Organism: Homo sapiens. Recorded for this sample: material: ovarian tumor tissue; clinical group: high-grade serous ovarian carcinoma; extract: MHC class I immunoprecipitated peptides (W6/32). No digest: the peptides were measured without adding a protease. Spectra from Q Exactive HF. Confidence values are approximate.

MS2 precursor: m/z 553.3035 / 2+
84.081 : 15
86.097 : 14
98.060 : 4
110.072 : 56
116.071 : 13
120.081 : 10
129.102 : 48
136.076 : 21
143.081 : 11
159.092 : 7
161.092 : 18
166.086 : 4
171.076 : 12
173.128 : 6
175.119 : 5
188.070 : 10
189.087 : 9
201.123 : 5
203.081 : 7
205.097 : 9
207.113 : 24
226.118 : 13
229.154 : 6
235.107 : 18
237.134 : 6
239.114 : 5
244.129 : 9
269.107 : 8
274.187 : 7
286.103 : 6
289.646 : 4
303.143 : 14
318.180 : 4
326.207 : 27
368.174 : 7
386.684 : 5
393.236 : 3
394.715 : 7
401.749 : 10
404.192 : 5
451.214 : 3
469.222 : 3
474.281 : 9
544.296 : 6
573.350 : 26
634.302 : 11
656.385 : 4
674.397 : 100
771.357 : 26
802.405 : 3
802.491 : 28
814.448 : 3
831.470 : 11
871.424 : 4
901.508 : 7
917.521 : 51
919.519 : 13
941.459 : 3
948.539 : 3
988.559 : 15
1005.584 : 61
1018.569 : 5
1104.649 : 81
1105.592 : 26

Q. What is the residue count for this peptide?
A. Residues: 9.

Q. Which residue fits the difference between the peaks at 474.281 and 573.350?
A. Spacing 99.069 -> valine (V), residue mass 99.068.

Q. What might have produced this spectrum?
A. STDKTVRLW
Match confidence: high, 99%
Other possibilities: none

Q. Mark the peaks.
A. 84.081 (imm(K-NH3)), 86.097 (imm(L/I)), 159.092 (imm(W)), 161.092 (a2), 171.076 (b2-H2O), 189.087 (b2), 205.097 (y1), 286.103 (b3-H2O), 318.180 (y2), 393.236 (y6-NH3++), 394.715 (b7++), 401.749 (y6++), 474.281 (y3), 544.296 (prec-H2O++), 573.350 (y4), 656.385 (y5-H2O), 674.397 (y5), 802.491 (y6), 901.508 (b8), 917.521 (y7), 1018.569 (y8), 1105.592 (prec)